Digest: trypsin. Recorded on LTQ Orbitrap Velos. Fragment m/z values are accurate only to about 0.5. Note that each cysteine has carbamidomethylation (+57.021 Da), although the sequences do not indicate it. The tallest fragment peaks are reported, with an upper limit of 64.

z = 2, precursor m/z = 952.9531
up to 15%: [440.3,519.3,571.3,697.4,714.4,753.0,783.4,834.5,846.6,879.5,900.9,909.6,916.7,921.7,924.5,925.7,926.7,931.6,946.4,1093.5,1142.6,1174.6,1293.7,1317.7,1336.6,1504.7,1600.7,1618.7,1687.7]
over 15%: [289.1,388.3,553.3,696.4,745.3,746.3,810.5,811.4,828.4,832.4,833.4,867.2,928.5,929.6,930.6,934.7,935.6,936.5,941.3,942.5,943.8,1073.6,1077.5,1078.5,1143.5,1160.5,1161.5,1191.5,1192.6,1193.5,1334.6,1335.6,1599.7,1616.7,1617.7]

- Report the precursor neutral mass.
  1903.892 Da = 2 × (m/z − 1.00728).

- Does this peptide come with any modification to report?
  Yes, list methylation on E7.

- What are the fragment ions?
  y3+ +AAK: 289.1
y4+ +V: 388.3
y5+ +M: 519.3
y7+ +PE: 745.3
y8+ +S: 832.4
y9+ +N: 946.4
y10+ +M: 1077.5
y11+ +N: 1191.5
y12+ +E(me): 1334.6
y14+ +GL: 1504.7
y14++: 753.0
y16++ +ID: 867.2
b6+: 571.3
b7+ +E(me): 714.4
b8+ +N: 828.4
b10+ +MN: 1073.6
b11+ +S: 1160.5
b15+: 1616.7
b16+ +A: 1687.7
b5-H2O+: 440.3
b6-H2O+: 553.3
b7-H2O+: 696.4
b11-H2O+: 1142.6
b11-NH3+: 1143.5
b15-NH3+: 1599.7
y15++ or b8-H2O+: 810.5
prec-H2O++: 943.8
b7-H2O+ isotope: 697.4
y7+ isotope: 746.3
y8+ isotope: 833.4
y10+ isotope: 1078.5
b11+ isotope: 1161.5
y11+ isotope: 1192.6
y12+ isotope: 1335.6
b15-NH3+ isotope: 1600.7
b15+ isotope: 1617.7

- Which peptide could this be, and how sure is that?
  1. ATIDGLE(me)NMNSPEMVAAK 90%

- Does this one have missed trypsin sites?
  There are none.